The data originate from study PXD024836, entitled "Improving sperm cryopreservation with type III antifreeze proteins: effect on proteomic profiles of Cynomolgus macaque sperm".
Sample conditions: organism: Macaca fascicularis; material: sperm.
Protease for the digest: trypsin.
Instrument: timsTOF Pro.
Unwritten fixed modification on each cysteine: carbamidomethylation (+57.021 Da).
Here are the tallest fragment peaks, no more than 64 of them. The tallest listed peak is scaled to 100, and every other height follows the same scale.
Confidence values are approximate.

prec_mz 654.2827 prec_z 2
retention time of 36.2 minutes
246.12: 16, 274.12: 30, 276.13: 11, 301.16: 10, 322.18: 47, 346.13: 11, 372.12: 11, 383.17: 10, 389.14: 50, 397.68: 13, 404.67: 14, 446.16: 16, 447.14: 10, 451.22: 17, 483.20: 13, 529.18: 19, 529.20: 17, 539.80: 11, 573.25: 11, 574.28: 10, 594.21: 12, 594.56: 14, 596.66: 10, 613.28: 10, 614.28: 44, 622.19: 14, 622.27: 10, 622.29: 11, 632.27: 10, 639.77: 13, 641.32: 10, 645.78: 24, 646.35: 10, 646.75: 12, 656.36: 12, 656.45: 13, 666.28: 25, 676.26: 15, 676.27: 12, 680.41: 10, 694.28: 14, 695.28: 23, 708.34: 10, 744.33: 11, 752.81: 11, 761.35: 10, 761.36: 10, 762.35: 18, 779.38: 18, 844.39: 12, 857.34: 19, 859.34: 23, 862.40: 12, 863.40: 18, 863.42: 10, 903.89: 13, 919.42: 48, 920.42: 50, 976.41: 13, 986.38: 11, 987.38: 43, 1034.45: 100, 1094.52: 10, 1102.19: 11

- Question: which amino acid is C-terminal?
  Arginine, written R.

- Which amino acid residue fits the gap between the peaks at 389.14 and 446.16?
  Spacing 57.02 -> glycine (G), residue mass 57.02.

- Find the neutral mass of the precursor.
  With 1.00728 as the proton mass, (m/z − 1.00728) × 2 = 1306.551 Da.

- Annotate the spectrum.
  322.18 [y2] | 372.12 [b3-NH3] | 389.14 [b3] | 446.16 [b4] | 451.22 [y3] | 529.20 [b5-H2O] | 614.28 [y4] | 666.28 [a6] | 676.27 [b6-H2O] | 694.28 [b6] | 744.33 [y5-NH3] | 761.36 [y5] | 844.39 [y6-H2O] | 857.34 [b7] | 862.40 [y6] | 919.42 [y7] | 920.42 [y7 isotope] | 986.38 [b8]

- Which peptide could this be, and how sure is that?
  (pyro)-QYNGTFYEFR (confidence 0.99)

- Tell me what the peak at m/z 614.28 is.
  The peak at m/z 614.28 belongs to y4, i.e. the last 4 residues (YEFR), charge 1+.

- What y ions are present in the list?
  y2, y3, y4, y5, y6 and y7.

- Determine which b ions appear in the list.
  b3, b4, b6, b7 and b8.